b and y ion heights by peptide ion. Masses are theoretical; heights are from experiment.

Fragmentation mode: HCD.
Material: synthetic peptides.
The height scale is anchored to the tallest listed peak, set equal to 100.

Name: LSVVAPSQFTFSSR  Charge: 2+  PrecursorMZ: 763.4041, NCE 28
ion 201.123: 8 "b2", ion 300.192: 14 "b3", ion 349.183: 2 "y3"
ion 399.260: 10 "b4", ion 470.297: 7 "b5", ion 528.759: 29 "y9^2+"
ion 564.278: 9 "y10^2+", ion 663.346: 1 "y12^2+", ion 959.458: 3 "y8"
ion 1056.511: 100 "y9", ion 1127.548: 36 "y10", ion 1226.616: 13 "y11"
ion 1325.685: 1 "y12"

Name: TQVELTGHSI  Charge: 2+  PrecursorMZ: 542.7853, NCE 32
ion 110.071: 7 "immonium H", ion 219.134: 3 "y2", ion 230.114: 100 "b2"
ion 329.182: 12 "b3", ion 356.193: 15 "y3", ion 413.214: 14 "y4"
ion 458.225: 4 "b4", ion 477.238: 1 "b9^2+", ion 492.261: 3 "y9^2+"
ion 514.262: 24 "y5", ion 627.346: 21 "y6", ion 756.389: 28 "y7"
ion 855.457: 50 "y8"

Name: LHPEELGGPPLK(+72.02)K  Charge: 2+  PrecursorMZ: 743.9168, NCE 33
ion 147.113: 12 "y1", ion 251.150: 78 "b2", ion 347.229: 7 "y2"
ion 356.224: 1 "y6^2+", ion 557.366: 3 "y4", ion 618.845: 8 "y11^2+"
ion 654.419: 20 "y5", ion 687.375: 5 "y12^2+", ion 711.440: 9 "y6"
ion 719.372: 2 "b6", ion 768.461: 19 "y7", ion 833.415: 2 "b8"
ion 881.545: 8 "y8", ion 1010.588: 8 "y9", ion 1139.631: 5 "y10"
ion 1140.605: 4 "b11", ion 1236.683: 100 "y11"

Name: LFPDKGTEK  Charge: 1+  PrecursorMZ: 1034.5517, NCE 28
ion 147.113: 19 "y1", ion 261.160: 22 "b2", ion 276.155: 50 "y2"
ion 759.404: 100 "b7", ion 888.446: 93 "b8"

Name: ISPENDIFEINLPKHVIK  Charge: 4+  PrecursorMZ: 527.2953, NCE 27
ion 147.113: 4 "y1", ion 201.123: 9 "b2", ion 260.197: 3 "y2"
ion 427.219: 2 "b4", ion 446.603: 12 "y11^3+", ion 474.803: 2 "y8^2+"
ion 531.345: 13 "y9^2+", ion 541.262: 4 "b5", ion 595.866: 22 "y10^2+"
ion 636.019: 16 "y16^3+", ion 656.289: 31 "b6", ion 665.030: 2 "y17^3+"
ion 669.401: 100 "y11^2+", ion 721.472: 10 "y6", ion 725.943: 3 "y12^2+"
ion 769.373: 5 "b7", ion 834.556: 2 "y7", ion 840.478: 2 "y14^2+"
ion 948.599: 3 "y8", ion 1061.683: 1 "y9"

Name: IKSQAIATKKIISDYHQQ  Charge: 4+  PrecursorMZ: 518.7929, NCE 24
ion 147.076: 31 "y1", ion 242.186: 15 "b2", ion 499.971: 15 "b14^3+"
ion 528.314: 23 "b5", ion 575.257: 8 "y4", ion 600.012: 23 "b16^3+"
ion 610.995: 100 "y16^3+", ion 642.698: 23 "b17^3+", ion 653.693: 54 "y17^3+"
ion 680.865: 15 "y11^2+", ion 716.383: 38 "y12^2+", ion 777.316: 15 "y6"
ion 808.444: 8 "y14^2+"

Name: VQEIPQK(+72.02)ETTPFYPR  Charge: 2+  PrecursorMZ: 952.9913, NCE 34
ion 175.119: 5 "y1", ion 228.134: 50 "b2", ion 272.172: 13 "y2"
ion 357.177: 69 "b3", ion 435.235: 4 "y3", ion 470.261: 4 "b4"
ion 669.838: 1 "y10^2+", ion 679.356: 20 "y5", ion 718.364: 11 "y11^2+"
ion 774.906: 1 "y12^2+", ion 780.404: 6 "y6", ion 881.452: 13 "y7"
ion 1010.494: 15 "y8", ion 1210.610: 14 "y9", ion 1338.669: 4 "y10"
ion 1435.722: 100 "y11", ion 1548.806: 5 "y12", ion 1677.848: 5 "y13"

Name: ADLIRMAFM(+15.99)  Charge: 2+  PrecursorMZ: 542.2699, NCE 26
ion 166.053: 91 "y1", ion 187.071: 19 "b2", ion 300.155: 35 "b3"
ion 313.122: 80 "y2", ion 384.159: 8 "y3", ion 386.213: 3 "b7^2+"
ion 413.239: 5 "b4", ion 449.238: 34 "y7^2+", ion 459.747: 3 "b8^2+"
ion 506.751: 3 "y8^2+", ion 515.199: 10 "y4", ion 569.341: 18 "b5"
ion 671.300: 78 "y5", ion 700.381: 17 "b6", ion 771.418: 85 "b7"
ion 784.384: 71 "y6", ion 897.469: 39 "y7", ion 918.487: 100 "b8"
ion 1012.495: 9 "y8"

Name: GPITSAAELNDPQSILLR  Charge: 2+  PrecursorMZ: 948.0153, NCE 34
ion 155.081: 25 "b2", ion 175.119: 20 "y1", ion 268.166: 7 "b3"
ion 288.203: 4 "y2", ion 369.213: 8 "b4", ion 401.287: 9 "y3"
ion 456.245: 4 "b5", ion 514.371: 4 "y4", ion 601.403: 4 "y5"
ion 727.362: 3 "b8", ion 826.515: 100 "y7", ion 941.541: 11 "y8"
ion 1055.584: 19 "y9", ion 1168.668: 21 "y10", ion 1297.711: 16 "y11"
ion 1368.748: 22 "y12", ion 1439.785: 12 "y13", ion 1526.817: 43 "y14"
ion 1627.865: 9 "y15"

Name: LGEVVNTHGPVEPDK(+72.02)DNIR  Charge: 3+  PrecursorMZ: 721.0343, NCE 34
ion 171.113: 41 "b2", ion 175.119: 23 "y1", ion 288.203: 5 "y2"
ion 300.155: 50 "b3", ion 399.224: 10 "b4", ion 402.246: 24 "y3"
ion 416.712: 1 "y6^2+", ion 454.235: 2 "b9^2+", ion 465.238: 35 "y7^2+"
ion 517.273: 12 "y4", ion 529.759: 2 "y8^2+", ion 627.820: 2 "y10^2+"
ion 656.331: 4 "y11^2+", ion 665.344: 17 "b13^2+", ion 717.389: 41 "y5"
ion 724.860: 26 "y12^2+", ion 775.384: 9 "y13^2+", ion 832.405: 32 "y14^2+"
ion 832.416: 32 "y6", ion 850.442: 3 "b8", ion 881.940: 27 "y15^2+"
ion 907.463: 5 "b9", ion 929.469: 100 "y7", ion 931.474: 29 "y16^2+"
ion 995.995: 5 "y17^2+", ion 1024.506: 36 "y18^2+", ion 1058.511: 21 "y8"
ion 1103.584: 3 "b11", ion 1157.580: 5 "y9", ion 1232.627: 8 "b12"
ion 1254.632: 47 "y10", ion 1311.654: 74 "y11", ion 1448.713: 10 "y12"
ion 1549.760: 3 "y13", ion 1663.803: 3 "y14"

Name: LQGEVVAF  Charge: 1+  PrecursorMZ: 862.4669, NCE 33
ion 166.086: 8 "y1", ion 237.123: 13 "y2", ion 242.150: 100 "b2"
ion 299.171: 34 "b3", ion 336.192: 6 "y3", ion 428.214: 67 "b4"
ion 527.282: 38 "b5", ion 626.351: 10 "b6", ion 697.388: 5 "b7"

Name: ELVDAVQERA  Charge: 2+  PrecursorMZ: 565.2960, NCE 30
ion 243.134: 46 "b2", ion 246.156: 7 "y2", ion 301.666: 2 "y5^2+"
ion 337.185: 1 "y6^2+", ion 342.202: 5 "b3", ion 375.199: 11 "y3"
ion 444.233: 5 "y8^2+", ion 457.229: 3 "b4", ion 503.257: 49 "y4"
ion 528.266: 4 "b5", ion 602.326: 39 "y5", ion 673.363: 40 "y6"
ion 788.390: 100 "y7", ion 884.436: 5 "b8", ion 887.458: 58 "y8"

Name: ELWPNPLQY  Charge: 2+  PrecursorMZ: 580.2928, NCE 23
ion 182.081: 100 "y1", ion 243.134: 17 "b2", ion 310.140: 48 "y2"
ion 429.213: 23 "b3", ion 520.277: 41 "y4", ion 640.309: 38 "b5"
ion 731.372: 61 "y6", ion 737.362: 26 "b6", ion 850.446: 52 "b7"
ion 917.452: 14 "y7", ion 978.504: 44 "b8"